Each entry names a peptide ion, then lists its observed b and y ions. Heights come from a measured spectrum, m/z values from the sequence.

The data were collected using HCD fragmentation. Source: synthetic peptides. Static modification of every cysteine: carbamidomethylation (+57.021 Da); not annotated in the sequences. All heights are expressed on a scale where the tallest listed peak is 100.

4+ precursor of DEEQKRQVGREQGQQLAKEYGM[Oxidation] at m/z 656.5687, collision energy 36
166.053 100 y1
223.075 86 y2
245.077 66 b2
322.141 16 y5 2+
357.660 1 y6 2+
374.119 12 b3
386.138 28 y3
393.691 9 b6 2+
414.202 2 y7 2+
452.560 1 b11 3+
457.720 4 b7 2+
478.231 7 y8 2+
495.246 3 b12 3+
502.178 2 b4
507.254 6 b8 2+
514.254 7 b13 3+
515.181 5 y4
542.261 5 y9 2+
556.940 39 b14 3+
599.626 37 b15 3+
613.815 3 b10 2+
637.321 7 b16 3+
643.276 16 y5
661.000 4 b17 3+
678.337 5 b11 2+
703.698 1 b18 3+
708.032 5 y18 3+
714.313 42 y6
742.366 5 b12 2+
746.712 14 b19 3+
750.718 9 y19 3+
770.877 19 b13 2+
793.733 20 y20 3+
801.067 4 b20 3+
805.883 2 y14 2+
827.397 19 y7
834.906 46 b14 2+
836.747 1 y21 3+
898.935 35 b15 2+
955.477 10 b16 2+
990.996 20 b17 2+
1055.043 2 b18 2+

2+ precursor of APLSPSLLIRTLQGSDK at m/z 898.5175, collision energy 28
147.113 25 y1
369.213 75 b4
406.193 50 y4
714.414 100 y13 2+
757.930 100 y14 2+
814.473 25 y15 2+
825.465 50 b16 2+
862.999 75 y16 2+
1427.822 100 y13

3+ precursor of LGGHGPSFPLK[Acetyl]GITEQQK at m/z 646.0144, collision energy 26
147.113 4 y1
171.113 1 b2
228.134 1 b3
275.171 3 y2
317.164 1 y5 2+
365.193 2 b4
373.706 1 y6 2+
377.188 3 b8 2+
402.217 1 y7 2+
403.230 4 y3
422.215 3 b5
425.714 20 b9 2+
482.256 4 b10 2+
487.269 17 y8 2+
532.273 8 y4
567.309 25 b11 2+
592.338 64 y10 2+
595.819 16 b12 2+
606.299 1 b7
633.320 39 y5
652.362 1 b13 2+
665.872 2 y11 2+
746.404 14 y6
753.368 50 b8
803.426 100 y7
831.436 1 b16 2+
850.421 2 b9
895.465 1 b17 2+
963.505 22 b10
973.531 35 y8
1086.615 7 y9
1133.610 6 b11
1183.668 4 y10
1190.632 7 b12

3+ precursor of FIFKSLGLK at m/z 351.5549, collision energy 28
147.113 29 y1
260.197 8 y2
261.160 13 b2
317.218 35 y3
323.218 13 y6 2+
396.753 58 y7 2+
430.302 16 y4
453.295 13 y8 2+
517.334 100 y5
623.355 2 b5
645.429 56 y6
792.498 25 y7

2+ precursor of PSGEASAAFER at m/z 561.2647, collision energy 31
175.119 22 y1
185.092 39 b2
242.114 10 b3
304.162 11 y2
371.156 28 b4
442.193 12 b5
451.230 8 y3
522.267 15 y4
593.304 20 y5
671.299 2 b8
680.336 46 y6
751.373 59 y7
880.416 15 y8
937.437 84 y9
1024.469 100 y10

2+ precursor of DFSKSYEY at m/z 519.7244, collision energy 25
182.081 100 y1
263.103 20 b2
311.124 3 y2
350.135 3 b3
429.187 2 b7 2+
462.211 2 y7 2+
478.230 2 b4
561.219 1 y4
565.262 3 b5
689.314 8 y5
728.325 9 b6
776.346 78 y6
857.368 37 b7

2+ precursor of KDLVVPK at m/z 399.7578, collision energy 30
147.113 20 y1
244.129 12 b2
244.166 100 y2
343.234 8 y3
357.213 6 b3
456.282 18 b4
555.350 25 b5
670.413 12 y6

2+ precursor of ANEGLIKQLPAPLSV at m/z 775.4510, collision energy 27
186.087 7 b2
205.118 17 y2
315.130 5 b3
318.202 2 y3
372.151 5 b4
415.255 100 y4
484.282 4 b9 2+
485.235 14 b5
486.292 5 y5
532.809 5 b10 2+
568.327 13 b11 2+
583.345 50 y6
598.320 13 b6
616.854 27 b12 2+
673.396 11 b13 2+
682.911 2 y13 2+
696.429 6 y7
716.912 12 b14 2+
726.414 3 b7
824.488 2 y8
854.473 10 b8
952.583 22 y9
967.557 56 b9
1064.610 4 b10
1065.667 16 y10
1135.647 84 b11
1178.751 3 y11
1235.772 6 y12
1345.784 7 b13
1364.815 1 y13

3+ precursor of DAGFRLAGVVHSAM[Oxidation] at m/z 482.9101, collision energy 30
166.053 15 y1
187.071 27 b2
237.090 4 y2
244.093 6 b3
324.122 8 y3
330.677 2 b6 2+
461.181 12 y4
528.785 3 y10 2+
547.262 4 b5
560.250 12 y5
602.319 10 y11 2+
630.830 100 y12 2+
659.318 2 y6
660.346 4 b6
666.348 5 y13 2+
716.340 13 y7
787.377 3 y8
788.405 6 b8
986.542 2 b10

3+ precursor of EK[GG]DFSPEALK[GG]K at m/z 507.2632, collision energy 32
147.113 8 y1
251.671 1 y3 2+
287.190 1 y4 2+
361.161 1 b5 2+
372.188 7 b2
389.251 54 y2
400.237 93 y6 2+
409.688 3 b6 2+
443.753 3 y7 2+
487.215 8 b3
502.335 39 y3
573.372 100 y4
634.283 6 b4
702.414 55 y5
721.315 35 b5
799.467 48 y6
886.499 3 y7
947.411 5 b7
1018.448 3 b8

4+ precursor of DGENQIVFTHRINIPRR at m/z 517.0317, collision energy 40
173.056 32 b2
175.119 100 y1
214.640 5 y3 2+
271.182 3 y4 2+
302.098 14 b3
328.204 1 y5 2+
354.553 5 y8 3+
384.746 4 y6 2+
388.235 11 y9 3+
416.141 7 b4
428.273 16 y3
437.258 53 y10 3+
462.796 5 y7 2+
470.281 73 y11 3+
507.976 20 y12 3+
531.326 15 y8 2+
541.357 2 y4
544.200 3 b5
581.849 28 y9 2+
655.384 59 y10 2+
704.918 46 y11 2+
761.460 11 y12 2+
768.484 3 y6